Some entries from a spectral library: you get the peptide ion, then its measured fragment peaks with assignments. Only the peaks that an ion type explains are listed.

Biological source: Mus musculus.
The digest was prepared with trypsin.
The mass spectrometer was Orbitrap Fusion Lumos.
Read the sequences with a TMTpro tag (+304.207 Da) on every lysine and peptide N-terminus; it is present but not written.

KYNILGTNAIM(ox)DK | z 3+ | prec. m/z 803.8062
```text
mz=305.2151; ab=28; label=cleaved tag
mz=344.1569; ab=7; label=internal GTNA
mz=369.2621; ab=7; label=b1++
mz=450.7933; ab=8; label=b2++
mz=451.3211; ab=71; label=y1
mz=566.3487; ab=37; label=y2
mz=649.3883; ab=67; label=y3-CH4SO
mz=713.3849; ab=36; label=y3
mz=737.5176; ab=14; label=b1
mz=762.4698; ab=25; label=y4-CH4SO
mz=783.9636; ab=9; label=b9-NH3++
mz=826.4669; ab=10; label=y4
mz=833.5051; ab=16; label=y5-CH4SO
mz=897.5063; ab=8; label=y5
mz=900.5801; ab=10; label=b2
mz=947.5472; ab=16; label=y6-CH4SO
mz=1014.6248; ab=100; label=b3
mz=1099.7144; ab=53; label=a4
mz=1105.6201; ab=24; label=y8-CH4SO
mz=1127.7097; ab=60; label=b4
mz=1169.6115; ab=15; label=y8
mz=1218.7021; ab=13; label=y9-CH4SO
mz=1240.7953; ab=67; label=b5
mz=1282.6993; ab=7; label=y9
mz=1398.8632; ab=21; label=b7
mz=1484.9165; ab=16; label=a8
mz=1512.9056; ab=51; label=b8
mz=1583.9451; ab=56; label=b9
mz=1697.0256; ab=14; label=b10
```
ID confidence: near certain, 99%

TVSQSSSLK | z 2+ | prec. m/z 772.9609
```text
mz=305.2142; ab=58; label=cleaved tag
mz=378.2675; ab=12; label=a1
mz=406.2621; ab=59; label=b1
mz=451.3197; ab=100; label=y1
mz=477.3358; ab=17; label=a2
mz=505.3304; ab=37; label=b2
mz=564.4042; ab=18; label=y2
mz=592.3628; ab=19; label=b3
mz=651.4353; ab=24; label=y3
mz=692.4279; ab=8; label=a4
mz=702.4100; ab=8; label=b4-H2O
mz=720.4205; ab=23; label=b4
mz=738.4661; ab=22; label=y4
mz=807.4540; ab=14; label=b5
mz=825.5012; ab=25; label=y5
mz=876.4767; ab=11; label=b6-H2O
mz=894.4854; ab=16; label=b6
mz=936.5307; ab=25; label=y6-NH3
mz=963.5074; ab=17; label=b7-H2O
mz=981.5153; ab=27; label=b7
mz=1023.5685; ab=14; label=y7-NH3
mz=1040.5901; ab=26; label=y7
mz=1066.5995; ab=9; label=a8
mz=1076.5905; ab=24; label=b8-H2O
mz=1094.6001; ab=30; label=b8
mz=1139.6581; ab=16; label=y8
```
ID confidence: near certain, 99%

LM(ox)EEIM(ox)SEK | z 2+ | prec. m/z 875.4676
```text
mz=305.2141; ab=49; label=cleaved tag
mz=390.3036; ab=50; label=a1
mz=418.2983; ab=100; label=b1
mz=451.3196; ab=68; label=y1
mz=501.3357; ab=21; label=b2-CH4SO
mz=565.3336; ab=16; label=b2
mz=580.3623; ab=32; label=y2
mz=630.3782; ab=28; label=b3-CH4SO
mz=649.3845; ab=7; label=y3-H2O
mz=667.3940; ab=55; label=y3
mz=694.3760; ab=17; label=b3
mz=750.4322; ab=56; label=y4-CH4SO
mz=759.4207; ab=62; label=b4-CH4SO
mz=795.4220; ab=9; label=a4
mz=814.4298; ab=21; label=y4
mz=823.4199; ab=43; label=b4
mz=863.5154; ab=29; label=y5-CH4SO
mz=872.5042; ab=48; label=b5-CH4SO
mz=908.5084; ab=29; label=a5
mz=927.5154; ab=10; label=y5
mz=936.5017; ab=25; label=b5
mz=992.5566; ab=17; label=y6-CH4SO
mz=1019.5399; ab=17; label=b6-CH4SO
mz=1106.5720; ab=7; label=b7-CH4SO
mz=1121.6025; ab=18; label=y7-CH4SO
mz=1235.6151; ab=15; label=b8-CH4SO
mz=1268.6357; ab=15; label=y8-CH4SO
```
ID confidence: near certain, 99%